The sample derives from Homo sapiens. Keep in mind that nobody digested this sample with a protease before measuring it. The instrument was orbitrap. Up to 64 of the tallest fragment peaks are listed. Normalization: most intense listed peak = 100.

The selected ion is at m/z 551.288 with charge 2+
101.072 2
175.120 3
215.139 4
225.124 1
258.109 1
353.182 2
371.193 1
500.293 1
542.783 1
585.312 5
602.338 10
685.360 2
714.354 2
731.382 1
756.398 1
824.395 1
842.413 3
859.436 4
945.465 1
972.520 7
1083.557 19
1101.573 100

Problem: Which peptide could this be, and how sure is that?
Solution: EIQEPSSRR 0.99

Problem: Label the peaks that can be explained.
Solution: 101.072 imm. Q, 175.120 y1, 215.139 a2, 225.124 b2-H2O, 353.182 b3-H2O, 371.193 b3, 585.312 y5-NH3, 602.338 y5, 714.354 y6-NH3, 731.382 y6, 842.413 y7-NH3, 859.436 y7, 972.520 y8, 1101.573 precursor